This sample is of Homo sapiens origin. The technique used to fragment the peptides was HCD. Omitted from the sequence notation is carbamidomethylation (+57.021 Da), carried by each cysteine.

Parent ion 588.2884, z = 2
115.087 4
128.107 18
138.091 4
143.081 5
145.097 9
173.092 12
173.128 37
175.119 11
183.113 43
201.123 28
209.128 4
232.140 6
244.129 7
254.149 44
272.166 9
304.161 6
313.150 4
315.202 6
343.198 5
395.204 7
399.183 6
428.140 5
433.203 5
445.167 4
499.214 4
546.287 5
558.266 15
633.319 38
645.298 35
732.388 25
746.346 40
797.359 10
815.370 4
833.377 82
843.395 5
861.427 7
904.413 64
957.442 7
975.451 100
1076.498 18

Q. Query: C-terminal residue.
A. The residue is arginine (R).

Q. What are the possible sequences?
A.
1. VTAASTSYYGR (prob. 0.99)

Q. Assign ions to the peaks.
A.
* 115.087 = int(AA-CO)
* 143.081 = int(AA)
* 145.097 = int(TA-CO)
* 173.092 = int(TA)
* 173.128 = a2
* 175.119 = y1
* 183.113 = b2-H2O
* 201.123 = b2
* 232.140 = y2
* 244.129 = int(TAA)
* 254.149 = b3-H2O
* 315.202 = a4
* 343.198 = b4
* 395.204 = y3
* 558.266 = y4
* 645.298 = y5
* 746.346 = y6
* 815.370 = y7-H2O
* 833.377 = y7
* 904.413 = y8
* 957.442 = y9-H2O
* 975.451 = y9
* 1076.498 = y10

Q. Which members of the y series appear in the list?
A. y1, y2, y3, y4, y5, y6, y7, y8, y9 and y10.